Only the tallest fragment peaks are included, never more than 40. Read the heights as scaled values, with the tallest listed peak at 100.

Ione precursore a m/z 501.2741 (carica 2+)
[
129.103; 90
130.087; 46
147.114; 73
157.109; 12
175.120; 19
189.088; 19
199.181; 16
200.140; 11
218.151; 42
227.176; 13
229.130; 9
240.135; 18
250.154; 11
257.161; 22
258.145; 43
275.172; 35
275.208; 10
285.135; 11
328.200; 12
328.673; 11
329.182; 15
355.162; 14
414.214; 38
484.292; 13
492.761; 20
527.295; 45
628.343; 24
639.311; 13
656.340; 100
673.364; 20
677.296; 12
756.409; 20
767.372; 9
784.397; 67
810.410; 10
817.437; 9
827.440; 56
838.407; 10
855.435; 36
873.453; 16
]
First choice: RQEIEQAK, probability 0.99
Modified residues: none | Formula: C41H72N14O15 | Calculated mass: 1000.5302 Da | Mass error: +3.5 ppm | Share of listed intensity explained: 67% | Observed mass: 1000.534 Da | Order not fixed by the main ion series: R1-E3
Fragment annotation:
y1: 147.114
y2: 218.151
b3: 414.214
b4: 527.295
b5: 656.340
b5^2: 328.673
b6: 784.397
b7: 855.435
y1-H2O: 129.103
y1-NH3: 130.087
y2-H2O: 200.140
y3-H2O: 328.200
y3-NH3: 329.182
b5-NH3: 639.311
b6-NH3: 767.372
b7-NH3: 838.407
a5: 628.343
a7: 827.440
precursor-NH3^2: 492.761

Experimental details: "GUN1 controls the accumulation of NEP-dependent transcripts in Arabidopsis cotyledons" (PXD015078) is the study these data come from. Sample: Arabidopsis thaliana. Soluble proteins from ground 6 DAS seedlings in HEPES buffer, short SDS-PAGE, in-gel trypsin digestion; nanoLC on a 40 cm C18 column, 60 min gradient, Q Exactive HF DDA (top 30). Conditions of this sample: strain: Col-0; genotype: wild type; material: seedlings (cotyledons); treatment: none (no lincomycin); time: 6 days after sowing; extract: soluble protein fraction. Proteolysis: trypsin.